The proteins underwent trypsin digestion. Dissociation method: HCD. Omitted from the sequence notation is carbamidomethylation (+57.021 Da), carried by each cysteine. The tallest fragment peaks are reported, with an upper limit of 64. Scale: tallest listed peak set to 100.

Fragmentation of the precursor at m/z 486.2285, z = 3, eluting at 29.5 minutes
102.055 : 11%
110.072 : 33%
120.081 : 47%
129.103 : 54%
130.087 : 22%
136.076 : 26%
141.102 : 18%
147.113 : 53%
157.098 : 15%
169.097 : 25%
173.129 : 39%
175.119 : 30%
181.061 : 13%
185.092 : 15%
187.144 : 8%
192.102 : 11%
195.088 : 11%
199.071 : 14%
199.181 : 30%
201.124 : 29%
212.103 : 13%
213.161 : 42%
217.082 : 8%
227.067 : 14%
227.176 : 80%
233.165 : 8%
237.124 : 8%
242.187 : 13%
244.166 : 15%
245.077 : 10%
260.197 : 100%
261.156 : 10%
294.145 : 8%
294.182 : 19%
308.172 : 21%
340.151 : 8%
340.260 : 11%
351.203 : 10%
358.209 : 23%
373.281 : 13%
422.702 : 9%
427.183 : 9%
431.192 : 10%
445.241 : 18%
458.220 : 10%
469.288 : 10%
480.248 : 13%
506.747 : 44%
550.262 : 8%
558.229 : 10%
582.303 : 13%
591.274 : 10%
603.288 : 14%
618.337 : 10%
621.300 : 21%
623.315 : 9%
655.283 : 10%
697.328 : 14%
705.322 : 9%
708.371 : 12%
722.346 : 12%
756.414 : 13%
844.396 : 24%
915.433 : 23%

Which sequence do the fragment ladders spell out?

Precursor neutral mass is 1455.664 Da (m/z 486.2285, charge state 3+).

y series, read from the C-terminus, starting from water plus a proton (19.018):
y1 147.113: +128.095 = K
y2 261.156: +114.043 = N
y3 358.209: +97.053 = P
y4 445.241: +87.032 = S
y5 582.303: +137.062 = H
y6 697.328: +115.025 = D
y7 844.396: +147.068 = F
y8 915.433: +71.037 = A
Interval from the last y ion to the full peptide (MH+): 541.24 = a gap (residues unknown)

That gives [gap 541.24]AFDHSPNK; these steps do not settle the rest.

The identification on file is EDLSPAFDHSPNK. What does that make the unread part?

541.24: EDLSP, 541.238 by calculation
Whole peptide: calculated 1455.663 Da, measured 1455.664.

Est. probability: 99%
Assigned peaks:
y1 +K: 147.11
y2 +N: 261.16
y3 +P: 358.21
y4 +S: 445.24
y5 +H: 582.30
y6 +D: 697.33
y7 +F: 844.40
y7^2: 422.70
y8 +A: 915.43
y8^2: 458.22
y9^2 +P: 506.75
y10^2 +S: 550.26
b2 +ED: 245.08
y1-18: 129.10
y1-17: 130.09
b2-18: 227.07
b3-18: 340.15
b4-18: 427.18
a1: 102.06
a2: 217.08
internal PAFD: 431.19
internal PAFDHS: 655.28
imm. H: 110.07
imm. F: 120.08